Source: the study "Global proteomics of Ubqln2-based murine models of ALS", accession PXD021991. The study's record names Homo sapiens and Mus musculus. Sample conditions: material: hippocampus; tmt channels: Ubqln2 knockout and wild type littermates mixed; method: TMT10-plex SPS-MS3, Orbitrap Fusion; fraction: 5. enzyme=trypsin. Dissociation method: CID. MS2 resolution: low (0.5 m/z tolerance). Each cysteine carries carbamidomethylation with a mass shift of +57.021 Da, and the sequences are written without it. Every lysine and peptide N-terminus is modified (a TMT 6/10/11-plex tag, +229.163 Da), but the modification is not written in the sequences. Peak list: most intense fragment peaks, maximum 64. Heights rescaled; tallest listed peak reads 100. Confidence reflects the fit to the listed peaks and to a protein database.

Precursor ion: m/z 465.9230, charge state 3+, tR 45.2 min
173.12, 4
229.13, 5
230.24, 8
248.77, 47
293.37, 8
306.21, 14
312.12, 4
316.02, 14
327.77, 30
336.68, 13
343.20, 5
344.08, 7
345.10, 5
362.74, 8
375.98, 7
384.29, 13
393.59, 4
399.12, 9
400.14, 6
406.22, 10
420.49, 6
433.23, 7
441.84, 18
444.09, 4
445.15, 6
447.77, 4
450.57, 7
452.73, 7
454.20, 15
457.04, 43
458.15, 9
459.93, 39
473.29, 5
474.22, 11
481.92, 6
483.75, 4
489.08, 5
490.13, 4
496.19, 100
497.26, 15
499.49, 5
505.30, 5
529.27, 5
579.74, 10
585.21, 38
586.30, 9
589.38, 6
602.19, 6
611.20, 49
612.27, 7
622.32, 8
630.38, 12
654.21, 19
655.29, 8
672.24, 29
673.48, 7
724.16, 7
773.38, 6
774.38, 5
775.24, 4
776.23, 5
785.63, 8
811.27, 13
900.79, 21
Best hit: NLQSLDPSHR
Assignment confidence: 0.99
Modifications: only the fixed ones; Formula: C56[13C]4H99N18[15N]O19; Precursor mass error: +0.2 ppm; Bonds covered: 8 of 9; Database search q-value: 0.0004; Species: Mus musculus; Order taken from the database: H9-R10
Fragment matches: 248.77 y4²⁺ | 306.21 y5²⁺ | 312.12 y2 | 316.02 a1 | 336.68 b4²⁺ | 344.08 b1 | 362.74 y6²⁺ | 384.29 b5-H2O²⁺ | 399.12 y3 | 406.22 y7²⁺ | 441.84 b6-H2O²⁺ | 457.04 b2 | 458.15 b2 iso1 | 459.93 precursor-H2O³⁺ | 496.19 y4 | 497.26 y4 iso1 | 585.21 b3 | 586.30 b3 iso1 | 611.20 y5 or b9²⁺ | 654.21 b4-H2O | 672.24 b4 | 811.27 y7